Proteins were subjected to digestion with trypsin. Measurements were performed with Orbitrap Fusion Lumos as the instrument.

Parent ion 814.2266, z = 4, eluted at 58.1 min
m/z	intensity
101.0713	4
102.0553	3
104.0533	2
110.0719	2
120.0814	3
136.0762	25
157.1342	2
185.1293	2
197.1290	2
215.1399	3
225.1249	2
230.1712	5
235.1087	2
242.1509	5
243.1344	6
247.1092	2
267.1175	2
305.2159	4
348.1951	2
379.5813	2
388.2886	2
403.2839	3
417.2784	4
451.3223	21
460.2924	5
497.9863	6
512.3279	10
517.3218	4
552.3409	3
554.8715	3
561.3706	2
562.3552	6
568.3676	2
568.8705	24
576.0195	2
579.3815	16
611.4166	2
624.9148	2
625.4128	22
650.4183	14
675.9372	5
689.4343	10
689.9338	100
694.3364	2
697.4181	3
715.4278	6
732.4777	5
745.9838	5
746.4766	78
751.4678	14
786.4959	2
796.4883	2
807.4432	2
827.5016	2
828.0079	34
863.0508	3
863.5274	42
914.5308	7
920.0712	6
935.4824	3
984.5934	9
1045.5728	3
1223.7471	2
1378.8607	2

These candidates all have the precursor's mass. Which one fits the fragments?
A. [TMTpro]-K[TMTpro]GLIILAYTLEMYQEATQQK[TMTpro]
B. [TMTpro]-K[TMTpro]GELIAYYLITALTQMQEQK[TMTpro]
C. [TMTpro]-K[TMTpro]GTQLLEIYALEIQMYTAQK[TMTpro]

C, which is [TMTpro]-K[TMTpro]GTQLLEIYALEIQMYTAQK[TMTpro].

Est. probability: 99%
Identified fragments:
y1 451.3223
y2 579.3815
y3 650.4183
y4 751.4678
y5 914.5308
y6 1045.5728
b4 2+ 512.3279
b5 2+ 568.8705
b6 2+ 625.4128
b7 1378.8607
b7 2+ 689.9338
b8 2+ 746.4766
b9 2+ 828.0079
b10 2+ 863.5274
b11 2+ 920.0712
b12 2+ 984.5934
y2-H2O 561.3706
y2-NH3 562.3552
int AL-CO 157.1342
int AL 185.1293
int LE-CO 215.1399
int LE-H2O 225.1249
int YA 235.1087
int QL 242.1509
int LE 243.1344
int IYA 348.1951
Q immonium 101.0713
E immonium 102.0553
M immonium 104.0533
Y immonium 136.0762
tag ion 305.2159